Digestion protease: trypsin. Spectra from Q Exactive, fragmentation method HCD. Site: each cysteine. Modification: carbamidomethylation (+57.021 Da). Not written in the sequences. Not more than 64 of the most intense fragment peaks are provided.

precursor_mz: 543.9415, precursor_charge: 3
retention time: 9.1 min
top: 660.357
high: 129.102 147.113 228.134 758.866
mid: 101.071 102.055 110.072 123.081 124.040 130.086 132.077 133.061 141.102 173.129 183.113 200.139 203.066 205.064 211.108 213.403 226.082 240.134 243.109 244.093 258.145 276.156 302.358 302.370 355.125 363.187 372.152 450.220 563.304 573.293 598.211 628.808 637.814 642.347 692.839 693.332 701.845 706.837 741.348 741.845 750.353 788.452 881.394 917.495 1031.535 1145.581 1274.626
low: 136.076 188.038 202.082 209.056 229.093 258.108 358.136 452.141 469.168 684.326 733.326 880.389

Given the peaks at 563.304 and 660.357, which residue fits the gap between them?
The separation is 97.053, consistent with proline (P) at residue mass 97.053.

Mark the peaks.
immonium Q: 101.071
immonium E: 102.055
y1-H2O: 129.102
y1-NH3: 130.086
y1: 147.113
a2: 200.139
b2-NH3: 211.108
int EN-H2O: 226.082
b2: 228.134
int NN: 229.093
int NQ: 243.109
int EN: 244.093
int QE: 258.108
y2-H2O: 258.145
y2: 276.156
int ENN: 358.136
y3: 363.187
int NQE: 372.152
y4: 450.220
y5: 563.304
y10^2: 573.293
y11-H2O^2: 628.808
y11^2: 637.814
y6-H2O: 642.347
y6: 660.357
y12-H2O^2: 692.839
y12-NH3^2: 693.332
y12^2: 701.845
y13-NH3^2: 750.353
y13^2: 758.866
y7: 788.452
y8: 917.495
y9: 1031.535
y10: 1145.581
y11: 1274.626

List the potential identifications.
INQENNEKPLSSEK (near certain, 99%)